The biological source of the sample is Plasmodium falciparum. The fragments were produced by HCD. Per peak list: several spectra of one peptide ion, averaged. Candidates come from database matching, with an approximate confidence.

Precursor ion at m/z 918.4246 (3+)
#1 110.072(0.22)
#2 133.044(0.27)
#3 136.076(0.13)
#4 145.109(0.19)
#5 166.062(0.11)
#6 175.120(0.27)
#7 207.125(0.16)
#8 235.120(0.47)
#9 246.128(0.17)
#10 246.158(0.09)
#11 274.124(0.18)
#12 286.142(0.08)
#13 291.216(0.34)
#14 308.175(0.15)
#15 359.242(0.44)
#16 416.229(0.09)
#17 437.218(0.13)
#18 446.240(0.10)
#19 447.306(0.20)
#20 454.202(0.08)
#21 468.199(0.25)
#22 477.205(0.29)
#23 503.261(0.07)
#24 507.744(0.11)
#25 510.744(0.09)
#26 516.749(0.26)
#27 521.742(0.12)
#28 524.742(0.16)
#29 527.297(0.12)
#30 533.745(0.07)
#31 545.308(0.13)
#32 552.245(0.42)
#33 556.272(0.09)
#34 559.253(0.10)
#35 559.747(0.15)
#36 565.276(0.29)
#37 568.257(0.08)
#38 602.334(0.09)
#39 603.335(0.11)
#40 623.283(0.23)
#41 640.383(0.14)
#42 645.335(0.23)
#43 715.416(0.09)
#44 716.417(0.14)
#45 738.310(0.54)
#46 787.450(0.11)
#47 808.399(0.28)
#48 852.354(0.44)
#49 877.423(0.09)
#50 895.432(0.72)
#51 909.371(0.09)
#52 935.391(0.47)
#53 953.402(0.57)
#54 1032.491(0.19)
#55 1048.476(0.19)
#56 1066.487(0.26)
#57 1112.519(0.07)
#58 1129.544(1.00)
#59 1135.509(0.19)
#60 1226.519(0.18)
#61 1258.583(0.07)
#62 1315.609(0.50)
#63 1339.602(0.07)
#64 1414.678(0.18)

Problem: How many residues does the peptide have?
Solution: 23 residues long.

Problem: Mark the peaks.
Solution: 175.120 -> y1 | 246.158 -> y2 | 359.242 -> y3 | 645.335 -> y6 | 808.399 -> y7 | 895.432 -> y8 | 1032.491 -> y9 | 516.749 -> y9++ | 1129.544 -> y10 | 565.276 -> y10++ | 1258.583 -> y11 | 1315.609 -> y12 | 1414.678 -> y13 | 308.175 -> b1 | 437.218 -> b2 | 552.245 -> b3 | 623.283 -> b4 | 738.310 -> b5 | 852.354 -> b6 | 953.402 -> b7 | 1066.487 -> b8 | 1226.519 -> b9 | 1339.602 -> b10 | 877.423 -> y8-H2O | 507.744 -> y9-H2O++ | 1112.519 -> y10-NH3 | 556.272 -> y10-H2O++ | 935.391 -> b7-H2O | 1048.476 -> b8-H2O | 207.125 -> int(PH-CO) | 235.120 -> int(PH) | 246.128 -> int(IC[Carbamidomethyl]-CO) | 274.124 -> int(IC[Carbamidomethyl]) | 286.142 -> int(VGE) | 110.072 -> immonium H | 133.044 -> immonium C(cam) | 136.076 -> immonium Y | 145.109 -> intact tag

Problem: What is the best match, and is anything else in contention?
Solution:
1. [iTRAQ4plex]-YEDADNTIC[Carbamidomethyl]LVGEPHSYGNDIAR [secure]

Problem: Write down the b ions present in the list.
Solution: b1, b2, b3, b4, b5, b6, b7, b8, b9 and b10.

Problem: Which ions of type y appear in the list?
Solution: y1, y2, y3, y6, y7, y8, y9, y10, y11, y12 and y13.

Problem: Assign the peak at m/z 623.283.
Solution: The m/z 623.283 peak is b4, meaning the first 4 residues (YEDA), charge 1+.